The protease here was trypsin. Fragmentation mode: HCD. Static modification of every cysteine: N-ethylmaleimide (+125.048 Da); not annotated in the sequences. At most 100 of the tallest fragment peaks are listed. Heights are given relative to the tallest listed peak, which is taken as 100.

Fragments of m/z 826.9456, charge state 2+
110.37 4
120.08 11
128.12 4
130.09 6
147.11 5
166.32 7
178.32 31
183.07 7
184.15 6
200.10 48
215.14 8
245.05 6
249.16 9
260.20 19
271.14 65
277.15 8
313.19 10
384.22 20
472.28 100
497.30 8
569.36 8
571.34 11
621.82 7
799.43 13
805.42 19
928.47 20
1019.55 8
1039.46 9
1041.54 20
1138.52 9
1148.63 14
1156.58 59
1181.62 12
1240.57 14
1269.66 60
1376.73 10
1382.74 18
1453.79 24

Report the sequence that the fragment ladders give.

Charge 2+ and m/z 826.9456 put the neutral mass of the precursor at 1651.877 Da.

y series, reading in from the C-terminus, initial value water plus a proton (19.018):
y1 147.11: +128.09 = K
y2 260.20: +113.09 = L/I
y4 472.28: +212.08 = a gap consistent with D + P
y5 571.34: +99.06 = V
y7 799.43: +228.09 = a gap consistent with M + P, or N + N
y8 928.47: +129.04 = E
y9 1041.54: +113.07 = L/I
y10 1156.58: +115.04 = D
y11 1269.66: +113.08 = L/I
y12 1382.74: +113.08 = L/I
y13 1453.79: +71.05 = A
From the last y ion to the whole peptide (MH+): 199.09 = a gap consistent with A + Q

Starting from a proton (1.007), the b series reads from the N-terminus:
b2 200.10: +199.09 = a gap consistent with A + Q
b3 271.14: +71.04 = A
b4 384.22: +113.08 = L/I
b5 497.30: +113.08 = L/I
b(n) 1181.62: +684.32 = a stretch of undetermined residues

Partial sequence: {199.09}ALLDLE{228.09}V{212.08}LK. Mass does not tell L from I, so L stands for either.

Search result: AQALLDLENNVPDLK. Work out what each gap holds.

199.09 Da is AQ, whose residues add up to 199.096.
228.09 Da is NN, whose residues add up to 228.086.
212.08 Da is PD, whose residues add up to 212.080.
Calculated mass 1651.878 Da; observed 1651.877 Da.

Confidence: near certain, 99%
Fragment annotation: 147.11 y1 | 260.20 y2 | 472.28 y4 | 571.34 y5 | 799.43 y7 | 928.47 y8 | 1041.54 y9 | 1156.58 y10 | 1269.66 y11 | 1382.74 y12 | 1453.79 y13 | 200.10 b2 | 271.14 b3 | 384.22 b4 | 497.30 b5 | 1181.62 b11 | 130.09 y1-NH3 | 183.07 b2-NH3 | 313.19 int QAL